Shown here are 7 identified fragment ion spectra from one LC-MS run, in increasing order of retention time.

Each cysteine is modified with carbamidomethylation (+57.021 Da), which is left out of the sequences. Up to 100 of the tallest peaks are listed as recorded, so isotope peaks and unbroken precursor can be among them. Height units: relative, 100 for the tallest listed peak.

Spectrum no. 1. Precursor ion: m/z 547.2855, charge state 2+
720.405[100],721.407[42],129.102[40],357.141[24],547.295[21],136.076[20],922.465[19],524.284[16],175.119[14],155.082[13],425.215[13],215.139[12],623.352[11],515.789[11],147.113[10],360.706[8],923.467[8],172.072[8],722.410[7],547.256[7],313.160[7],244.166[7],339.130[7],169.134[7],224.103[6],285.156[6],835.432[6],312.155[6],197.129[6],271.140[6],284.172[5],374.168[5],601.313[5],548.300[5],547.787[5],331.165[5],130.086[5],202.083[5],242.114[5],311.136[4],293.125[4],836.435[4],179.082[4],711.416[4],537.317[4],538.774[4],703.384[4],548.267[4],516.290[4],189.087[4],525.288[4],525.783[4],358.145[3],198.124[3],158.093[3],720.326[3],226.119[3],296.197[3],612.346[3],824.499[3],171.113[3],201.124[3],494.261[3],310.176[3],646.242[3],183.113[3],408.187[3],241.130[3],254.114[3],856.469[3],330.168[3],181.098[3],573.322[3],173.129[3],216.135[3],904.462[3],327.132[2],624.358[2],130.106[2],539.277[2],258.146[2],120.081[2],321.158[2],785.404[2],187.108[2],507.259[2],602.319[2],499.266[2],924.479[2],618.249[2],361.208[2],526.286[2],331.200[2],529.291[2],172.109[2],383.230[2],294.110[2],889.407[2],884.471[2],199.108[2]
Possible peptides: {"(carb)-KSDPVVSYR": "99%"}
Modifications: carbamylation on the N-terminus
Source protein: Elongation factor 2 (EEF2, P13639)
Order taken from the database: S7-Y8
Annotation:
* 175.119 = y1 +R
* 425.215 = y3 +SY
* 524.284 = y4 +V
* 623.352 = y5 +V
* 720.405 = y6 +P
* 360.706 = y6(2+)
* 835.432 = y7 +D
* 922.465 = y8 +S
* 172.109 = b1 +(carb)-K
* 374.168 = b3 +SD
* 158.093 = y1-NH3
* 321.158 = y2-NH3
* 408.187 = y3-NH3
* 507.259 = y4-NH3
* 703.384 = y6-NH3
* 904.462 = y8-H2O
* 241.130 = b2-H2O
* 242.114 = b2-NH3
* 357.141 = b3-NH3
* 538.774 = precursor-NH3(2+)
* 169.134 = int. PV-CO
* 187.108 = int. VS
* 197.129 = int. PV
* 296.197 = int. PVV
* 312.155 = int. DPV
* 383.230 = int. PVVS
* 136.076 = immonium Y
* 358.145 = b3-NH3+i
* 361.208 = y6(2+)+i
* 525.288 = y4+i
* 539.277 = precursor-NH3(2+)+i
* 624.358 = y5+i
* 721.407 = y6+i
* 722.410 = y6+2i
* 836.435 = y7+i
* 923.467 = y8+i
* 924.479 = y8+2i

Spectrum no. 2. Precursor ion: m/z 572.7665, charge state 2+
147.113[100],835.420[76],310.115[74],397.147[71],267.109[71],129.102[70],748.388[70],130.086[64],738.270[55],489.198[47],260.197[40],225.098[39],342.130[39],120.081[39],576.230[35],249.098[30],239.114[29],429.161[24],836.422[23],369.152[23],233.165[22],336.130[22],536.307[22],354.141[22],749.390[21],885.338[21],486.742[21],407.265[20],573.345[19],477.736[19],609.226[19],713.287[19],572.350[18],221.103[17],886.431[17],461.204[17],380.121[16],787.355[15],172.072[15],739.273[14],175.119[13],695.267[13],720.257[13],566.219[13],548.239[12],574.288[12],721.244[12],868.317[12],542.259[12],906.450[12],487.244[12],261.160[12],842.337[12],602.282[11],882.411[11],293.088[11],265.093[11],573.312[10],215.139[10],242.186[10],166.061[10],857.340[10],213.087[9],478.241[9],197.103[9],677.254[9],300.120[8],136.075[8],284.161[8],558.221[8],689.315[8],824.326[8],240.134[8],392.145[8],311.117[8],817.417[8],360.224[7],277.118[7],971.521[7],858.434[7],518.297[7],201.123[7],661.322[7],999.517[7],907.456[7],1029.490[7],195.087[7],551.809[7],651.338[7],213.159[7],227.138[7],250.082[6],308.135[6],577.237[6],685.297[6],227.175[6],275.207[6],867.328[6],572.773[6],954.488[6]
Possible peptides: {"(carb)-EHSPDEFIK": "99%"}
Modifications: carbamylation on the N-terminus
Source protein: N-myc-interactor (NMI, Q13287)
Order taken from the database: none
Annotation:
* 147.113 = y1 +K
* 260.197 = y2 +I
* 407.265 = y3 +F
* 536.307 = y4 +E
* 651.338 = y5 +D
* 748.388 = y6 +P
* 835.420 = y7 +S
* 486.742 = y8(2+) +H
* 310.115 = b2 +(carb)-EH
* 397.147 = b3 +S
* 609.226 = b5 +PD
* 738.270 = b6 +E
* 885.338 = b7 +F
* 129.102 = y1-H2O
* 130.086 = y1-NH3
* 242.186 = y2-H2O
* 518.297 = y4-H2O
* 817.417 = y7-H2O
* 477.736 = y8-H2O(2+)
* 720.257 = b6-H2O
* 867.328 = b7-H2O
* 369.152 = a3
* 857.340 = a7
* 197.103 = int. HS-CO
* 213.087 = int. PD
* 225.098 = int. HS
* 233.165 = int. FI-CO
* 261.160 = int. FI
* 277.118 = int. EF
* 300.120 = int. SPD
* 342.130 = int. PDE
* 392.145 = int. DEF
* 429.161 = int. SPDE
* 489.198 = int. PDEF
* 602.282 = int. PDEFI
* 120.081 = immonium F
* 311.117 = b2+i
* 478.241 = y8-H2O(2+)+i
* 487.244 = y8(2+)+i
* 739.273 = b6+i
* 749.390 = y6+i
* 836.422 = y7+i

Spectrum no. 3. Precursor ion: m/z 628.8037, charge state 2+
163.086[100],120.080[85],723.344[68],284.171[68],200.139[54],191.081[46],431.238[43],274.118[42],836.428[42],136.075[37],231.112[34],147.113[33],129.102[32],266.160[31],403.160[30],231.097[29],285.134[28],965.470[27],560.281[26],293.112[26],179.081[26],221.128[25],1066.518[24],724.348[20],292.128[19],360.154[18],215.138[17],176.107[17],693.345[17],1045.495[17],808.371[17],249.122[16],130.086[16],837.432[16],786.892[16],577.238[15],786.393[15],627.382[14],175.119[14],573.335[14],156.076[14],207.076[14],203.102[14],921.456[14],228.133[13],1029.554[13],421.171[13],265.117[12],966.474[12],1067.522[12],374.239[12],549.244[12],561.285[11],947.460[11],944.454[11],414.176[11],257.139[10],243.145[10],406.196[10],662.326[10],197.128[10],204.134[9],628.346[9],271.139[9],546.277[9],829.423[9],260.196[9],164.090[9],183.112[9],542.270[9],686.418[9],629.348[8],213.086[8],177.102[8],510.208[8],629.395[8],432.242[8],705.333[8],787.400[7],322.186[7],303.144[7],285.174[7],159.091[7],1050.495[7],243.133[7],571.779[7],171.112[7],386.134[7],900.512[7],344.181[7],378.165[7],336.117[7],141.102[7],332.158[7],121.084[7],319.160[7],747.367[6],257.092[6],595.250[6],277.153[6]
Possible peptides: {"(carb)-FTEIYEFHK": "99%"}
Modifications: carbamylation on the N-terminus
Order taken from the database: none
Annotation:
* 147.113 = y1 +K
* 284.171 = y2 +H
* 431.238 = y3 +F
* 560.281 = y4 +E
* 723.344 = y5 +Y
* 836.428 = y6 +I
* 965.470 = y7 +E
* 1066.518 = y8 +T
* 191.081 = b1 +(carb)-F
* 292.128 = b2 +T
* 421.171 = b3 +E
* 129.102 = y1-H2O
* 130.086 = y1-NH3
* 266.160 = y2-H2O
* 542.270 = y4-H2O
* 705.333 = y5-H2O
* 947.460 = y7-H2O
* 274.118 = b2-H2O
* 403.160 = b3-H2O
* 163.086 = a1
* 203.102 = int. TE-CO
* 213.086 = int. TE-H2O
* 215.138 = int. EI-CO
* 231.097 = int. TE
* 243.133 = int. EI
* 257.139 = int. FH-CO
* 265.117 = int. YE-CO
* 277.153 = int. IY
* 285.134 = int. FH
* 293.112 = int. YE
* 344.181 = int. TEI
* 406.196 = int. EIY
* 414.176 = int. EFH
* 577.238 = int. YEFH
* 120.080 = immonium F
* 136.075 = immonium Y
* 121.084 = immonium F+i
* 164.090 = a1+i
* 285.174 = y2+i
* 432.242 = y3+i
* 561.285 = y4+i
* 724.348 = y5+i
* 837.432 = y6+i
* 966.474 = y7+i
* 1067.522 = y8+i

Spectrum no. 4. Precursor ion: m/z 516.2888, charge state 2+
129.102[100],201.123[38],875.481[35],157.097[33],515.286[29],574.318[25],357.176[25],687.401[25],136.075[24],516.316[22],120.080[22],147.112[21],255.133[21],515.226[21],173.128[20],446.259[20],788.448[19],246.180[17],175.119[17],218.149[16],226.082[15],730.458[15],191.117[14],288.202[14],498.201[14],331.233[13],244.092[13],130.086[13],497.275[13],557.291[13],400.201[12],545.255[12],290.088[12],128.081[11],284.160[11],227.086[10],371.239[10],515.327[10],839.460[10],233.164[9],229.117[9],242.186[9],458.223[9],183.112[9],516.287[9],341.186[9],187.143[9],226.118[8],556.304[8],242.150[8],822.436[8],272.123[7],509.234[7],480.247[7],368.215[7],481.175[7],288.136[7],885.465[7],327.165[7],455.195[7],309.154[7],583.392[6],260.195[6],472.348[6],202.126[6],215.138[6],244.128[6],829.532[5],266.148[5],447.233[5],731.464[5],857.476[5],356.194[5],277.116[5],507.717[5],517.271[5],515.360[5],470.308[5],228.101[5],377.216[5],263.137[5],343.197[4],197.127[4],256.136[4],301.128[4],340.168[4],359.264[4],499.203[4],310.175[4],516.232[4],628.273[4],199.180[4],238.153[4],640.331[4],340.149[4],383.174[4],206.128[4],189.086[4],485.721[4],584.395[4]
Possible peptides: {"(carb)-LSTLQDIAK": "99%"}
Modifications: carbamylation on the N-terminus
Source protein: Nesprin-3 (SYNE3, Q6ZMZ3)
Order taken from the database: none
Annotation:
* 147.112 = y1 +K
* 218.149 = y2 +A
* 331.233 = y3 +I
* 446.259 = y4 +D
* 574.318 = y5 +Q
* 687.401 = y6 +L
* 788.448 = y7 +T
* 875.481 = y8 +S
* 157.097 = b1 +(carb)-L
* 244.128 = b2 +S
* 885.465 = b8
* 130.086 = y1-NH3
* 201.123 = y2-NH3
* 556.304 = y5-H2O
* 557.291 = y5-NH3
* 857.476 = y8-H2O
* 226.118 = b2-H2O
* 327.165 = b3-H2O
* 129.102 = a1
* 516.287 = precursor(2+)
* 343.197 = int. TLQ
* 357.176 = int. LQD
* 458.223 = int. TLQD
* 202.126 = y2-NH3+i

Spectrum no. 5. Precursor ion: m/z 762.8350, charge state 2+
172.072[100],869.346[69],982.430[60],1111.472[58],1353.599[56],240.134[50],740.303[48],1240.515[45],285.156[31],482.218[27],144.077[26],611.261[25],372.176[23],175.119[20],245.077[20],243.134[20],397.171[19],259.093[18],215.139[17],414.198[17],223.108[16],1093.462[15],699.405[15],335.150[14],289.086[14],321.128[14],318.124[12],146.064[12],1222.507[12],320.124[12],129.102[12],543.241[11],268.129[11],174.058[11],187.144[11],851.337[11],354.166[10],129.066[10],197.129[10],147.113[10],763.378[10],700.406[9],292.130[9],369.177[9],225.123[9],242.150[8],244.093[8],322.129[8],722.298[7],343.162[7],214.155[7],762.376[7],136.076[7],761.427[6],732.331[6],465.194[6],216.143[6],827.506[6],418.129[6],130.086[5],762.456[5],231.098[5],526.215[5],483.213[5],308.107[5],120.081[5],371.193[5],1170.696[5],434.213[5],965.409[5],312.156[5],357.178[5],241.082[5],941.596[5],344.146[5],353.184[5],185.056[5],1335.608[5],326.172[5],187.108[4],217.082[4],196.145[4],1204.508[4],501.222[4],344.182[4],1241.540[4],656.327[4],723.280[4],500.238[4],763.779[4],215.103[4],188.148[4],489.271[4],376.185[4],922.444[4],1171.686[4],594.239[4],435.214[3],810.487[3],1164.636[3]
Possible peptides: {"(carb)-QLEELEEEFCR": "99%"}
Modifications: carbamylation on the N-terminus
Source protein: Rho guanine nucleotide exchange factor 1 (ARHGEF1, Q92888)
Order taken from the database: none
Annotation:
* 175.119 = y1 +R
* 335.150 = y2 +C
* 482.218 = y3 +F
* 611.261 = y4 +E
* 740.303 = y5 +E
* 869.346 = y6 +E
* 982.430 = y7 +L
* 1111.472 = y8 +E
* 1240.515 = y9 +E
* 1353.599 = y10 +L
* 172.072 = b1 +(carb)-Q
* 285.156 = b2 +L
* 414.198 = b3 +E
* 543.241 = b4 +E
* 656.327 = b5 +L
* 318.124 = y2-NH3
* 465.194 = y3-NH3
* 594.239 = y4-NH3
* 722.298 = y5-H2O
* 723.280 = y5-NH3
* 851.337 = y6-H2O
* 965.409 = y7-NH3
* 1093.462 = y8-H2O
* 1222.507 = y9-H2O
* 268.129 = b2-NH3
* 397.171 = b3-NH3
* 526.215 = b4-NH3
* 144.077 = a1
* 215.139 = int. LE-CO
* 225.123 = int. LE-H2O
* 231.098 = int. EE-CO
* 241.082 = int. EE-H2O
* 243.134 = int. LE
* 259.093 = int. EE
* 308.107 = int. FC
* 354.166 = int. LEE-H2O
* 372.176 = int. LEE
* 501.222 = int. EELE
* 120.081 = immonium F
* 216.143 = int. LE-CO+i

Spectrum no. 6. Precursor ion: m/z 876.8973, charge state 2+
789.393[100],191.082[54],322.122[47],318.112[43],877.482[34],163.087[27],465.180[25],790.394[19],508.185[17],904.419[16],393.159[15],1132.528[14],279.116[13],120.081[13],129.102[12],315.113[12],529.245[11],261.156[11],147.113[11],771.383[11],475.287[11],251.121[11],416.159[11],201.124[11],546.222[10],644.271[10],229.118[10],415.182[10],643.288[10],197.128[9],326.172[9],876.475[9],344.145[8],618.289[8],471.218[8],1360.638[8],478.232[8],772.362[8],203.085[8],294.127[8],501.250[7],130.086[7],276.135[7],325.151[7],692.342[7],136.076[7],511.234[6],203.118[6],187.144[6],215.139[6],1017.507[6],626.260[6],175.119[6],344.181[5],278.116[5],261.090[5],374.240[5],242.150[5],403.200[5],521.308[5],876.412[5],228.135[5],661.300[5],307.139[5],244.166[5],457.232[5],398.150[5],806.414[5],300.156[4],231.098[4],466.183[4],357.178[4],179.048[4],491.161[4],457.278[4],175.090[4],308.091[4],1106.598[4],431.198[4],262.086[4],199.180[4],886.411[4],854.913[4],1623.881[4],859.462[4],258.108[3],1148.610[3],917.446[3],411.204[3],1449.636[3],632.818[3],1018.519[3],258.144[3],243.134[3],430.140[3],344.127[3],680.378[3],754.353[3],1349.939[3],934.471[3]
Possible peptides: {"(carb)-FMADIDLDPGCTLNK": "99%"}
Modifications: carbamylation on the N-terminus
Source protein: Threonine--tRNA ligase 1, cytoplasmic (TARS1, P26639)
Order taken from the database: G10-C11
Annotation:
* 147.113 = y1 +K
* 261.156 = y2 +N
* 374.240 = y3 +L
* 475.287 = y4 +T
* 692.342 = y6 +GC
* 789.393 = y7 +P
* 904.419 = y8 +D
* 1017.507 = y9 +L
* 1132.528 = y10 +D
* 1360.638 = y12 +DI
* 191.082 = b1 +(carb)-F
* 322.122 = b2 +M
* 393.159 = b3 +A
* 508.185 = b4 +D
* 129.102 = y1-H2O
* 130.086 = y1-NH3
* 457.278 = y4-H2O
* 618.289 = y5-NH3
* 771.383 = y7-H2O
* 772.362 = y7-NH3
* 886.411 = y8-H2O
* 163.087 = a1
* 294.127 = a2
* 175.090 = int. MA-CO
* 187.144 = int. TL-CO
* 197.128 = int. TL-H2O
* 201.124 = int. DI-CO
* 203.085 = int. MA
* 215.139 = int. TL
* 228.135 = int. LN
* 229.118 = int. DI
* 262.086 = int. CT
* 300.156 = int. ADI
* 315.113 = int. PGC
* 318.112 = int. MAD
* 326.172 = int. LDP
* 344.145 = int. DID
* 415.182 = int. ADID
* 416.159 = int. PGCT
* 430.140 = int. DPGC
* 431.198 = int. MADI
* 457.232 = int. DIDL
* 529.245 = int. PGCTL
* 643.288 = int. PGCTLN
* 120.081 = immonium F
* 790.394 = y7+i
* 1018.519 = y9+i

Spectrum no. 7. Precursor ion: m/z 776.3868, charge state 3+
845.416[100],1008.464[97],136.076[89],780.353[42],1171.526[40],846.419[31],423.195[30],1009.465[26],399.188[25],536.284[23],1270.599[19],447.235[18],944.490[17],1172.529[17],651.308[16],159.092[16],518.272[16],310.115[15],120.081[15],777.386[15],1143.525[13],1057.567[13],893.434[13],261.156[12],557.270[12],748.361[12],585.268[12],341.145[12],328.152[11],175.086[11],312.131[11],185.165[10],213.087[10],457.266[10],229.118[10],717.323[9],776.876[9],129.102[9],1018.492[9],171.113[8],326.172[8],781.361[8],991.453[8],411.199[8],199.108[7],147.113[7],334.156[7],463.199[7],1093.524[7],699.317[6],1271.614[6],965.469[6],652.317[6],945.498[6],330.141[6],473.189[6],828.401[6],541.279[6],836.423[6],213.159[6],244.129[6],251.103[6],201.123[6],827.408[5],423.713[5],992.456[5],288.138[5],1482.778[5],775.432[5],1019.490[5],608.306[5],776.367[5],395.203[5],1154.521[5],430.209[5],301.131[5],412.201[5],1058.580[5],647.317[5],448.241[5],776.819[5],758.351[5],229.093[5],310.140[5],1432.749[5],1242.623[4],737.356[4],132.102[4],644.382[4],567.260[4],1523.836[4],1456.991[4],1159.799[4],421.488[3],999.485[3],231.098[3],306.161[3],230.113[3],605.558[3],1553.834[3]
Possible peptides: {"(carb)-EHLIDELDYVLVPTEAWNK": "99%"}
Modifications: carbamylation on the N-terminus
Source protein: Ubiquitin carboxyl-terminal hydrolase 4 (USP4, Q13107)
Order taken from the database: E1-H2
Annotation:
* 147.113 = y1 +K
* 261.156 = y2 +N
* 447.235 = y3 +W
* 518.272 = y4 +A
* 647.317 = y5 +E
* 748.361 = y6 +T
* 845.416 = y7 +P
* 944.490 = y8 +V
* 1057.567 = y9 +L
* 310.115 = b2 +(carb)-EH
* 423.195 = b3 +L
* 536.284 = b4 +I
* 651.308 = b5 +D
* 780.353 = b6 +E
* 893.434 = b7 +L
* 1008.464 = b8 +D
* 1171.526 = b9 +Y
* 1270.599 = b10 +V
* 129.102 = y1-H2O
* 244.129 = y2-NH3
* 430.209 = y3-NH3
* 827.408 = y7-H2O
* 395.203 = a3
* 1143.525 = a9
* 171.113 = int. PT-CO
* 185.165 = int. VL-CO
* 199.108 = int. PT
* 201.123 = int. ID-CO
* 213.087 = int. TE-H2O
* 213.159 = int. VL
* 229.118 = int. ID
* 231.098 = int. TE
* 301.131 = int. WN
* 310.140 = int. PTE-H2O
* 328.152 = int. PTE
* 399.188 = int. PTEA
* 473.189 = int. DELD
* 585.268 = int. PTEAW
* 136.076 = immonium Y
* 159.092 = immonium W
* 448.241 = y3+i
* 652.317 = b5+i
* 781.361 = b6+i
* 846.419 = y7+i
* 945.498 = y8+i
* 1009.465 = b8+i
* 1172.529 = b9+i

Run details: Biological source: Homo sapiens. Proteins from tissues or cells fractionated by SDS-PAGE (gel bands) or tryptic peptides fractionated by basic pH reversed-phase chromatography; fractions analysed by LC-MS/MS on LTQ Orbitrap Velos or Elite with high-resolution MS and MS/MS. Conditions of this sample: clinical group: histologically normal; time: adult; material: monocytes; extract: basic reversed-phase peptide fractionation; method: basic reversed-phase fractionation, LTQ Orbitrap Elite; fraction: 13. The enzyme used for digestion was trypsin. Precursors were fragmented using HCD.